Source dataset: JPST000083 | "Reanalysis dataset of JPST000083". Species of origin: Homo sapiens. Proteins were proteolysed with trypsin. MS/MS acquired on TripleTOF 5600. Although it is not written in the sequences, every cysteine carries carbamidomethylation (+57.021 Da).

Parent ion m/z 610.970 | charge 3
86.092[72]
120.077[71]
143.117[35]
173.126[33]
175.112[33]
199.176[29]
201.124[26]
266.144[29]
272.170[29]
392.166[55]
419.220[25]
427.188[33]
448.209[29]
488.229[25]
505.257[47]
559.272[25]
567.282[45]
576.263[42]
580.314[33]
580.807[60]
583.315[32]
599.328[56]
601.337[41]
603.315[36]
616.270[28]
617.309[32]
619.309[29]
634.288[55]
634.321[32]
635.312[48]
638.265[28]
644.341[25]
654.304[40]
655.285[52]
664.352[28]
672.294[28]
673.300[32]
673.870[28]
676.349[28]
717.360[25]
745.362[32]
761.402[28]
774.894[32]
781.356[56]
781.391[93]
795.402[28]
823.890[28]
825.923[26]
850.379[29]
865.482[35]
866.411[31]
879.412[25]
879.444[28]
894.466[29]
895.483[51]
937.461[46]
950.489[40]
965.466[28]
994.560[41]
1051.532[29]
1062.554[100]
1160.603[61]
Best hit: SSASGPNAPPALFELCGR
Probability correct: 90%
Modifications: only the fixed ones
Formula: C78H123N23O26S
Theoretical neutral mass: 1829.8730 Da
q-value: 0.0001
From protein: Leucine-rich repeat-containing protein 41 (LRRC41, Q15345)
Organism: Homo sapiens
Residues whose order the peaks leave open: S1-A8, C16-R18
Matched peaks: 392.166 -> y3; 488.229 -> y4-NH3; 505.257 -> y4; 634.288 -> y5; 672.294 -> b8; 781.356 -> y6; 866.411 -> b10; 894.466 -> y7; 1062.554 -> y9